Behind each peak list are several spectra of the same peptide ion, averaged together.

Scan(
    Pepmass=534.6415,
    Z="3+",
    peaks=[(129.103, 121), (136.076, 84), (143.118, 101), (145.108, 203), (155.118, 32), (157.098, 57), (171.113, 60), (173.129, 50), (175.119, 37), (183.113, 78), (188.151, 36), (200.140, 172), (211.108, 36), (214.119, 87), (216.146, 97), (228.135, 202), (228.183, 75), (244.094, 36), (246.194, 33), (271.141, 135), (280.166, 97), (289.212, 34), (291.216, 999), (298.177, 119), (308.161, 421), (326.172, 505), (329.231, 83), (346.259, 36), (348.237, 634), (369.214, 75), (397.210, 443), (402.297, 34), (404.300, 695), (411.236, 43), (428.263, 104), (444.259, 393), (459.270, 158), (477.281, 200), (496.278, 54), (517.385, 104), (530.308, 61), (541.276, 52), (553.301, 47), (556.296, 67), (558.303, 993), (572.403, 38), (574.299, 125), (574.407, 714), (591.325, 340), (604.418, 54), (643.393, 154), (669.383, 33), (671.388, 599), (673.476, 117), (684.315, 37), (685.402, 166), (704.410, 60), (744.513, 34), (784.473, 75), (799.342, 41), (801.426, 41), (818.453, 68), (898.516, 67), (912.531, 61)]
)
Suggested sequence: (+144.10)-ALDNLLNINEGK(+144.10) (confident)
Modifications: an iTRAQ 4-plex tag on the N-terminus and an iTRAQ 4-plex tag on K12
Share of listed intensity explained: 53%
Assigned peaks: y1 at 291.216, y2 at 348.237, y3 at 477.281, y4 at 591.325, y5 at 704.410, y6 at 818.453, b1 at 216.146, b2 at 329.231, b3 at 444.259, b4 at 558.303, b5 at 671.388, b6 at 784.473, b7 at 898.516, y3-H2O at 459.270, y4-NH3 at 574.299, y6-NH3 at 801.426, b4-NH3 at 541.276, a1 at 188.151, a4 at 530.308, a5 at 643.393, internal-NL-CO at 200.140, internal-NL at 228.135, internal-NE at 244.094, cleaved tag at 145.108

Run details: The sample comes from Plasmodium falciparum. Ion dissociation was performed by HCD.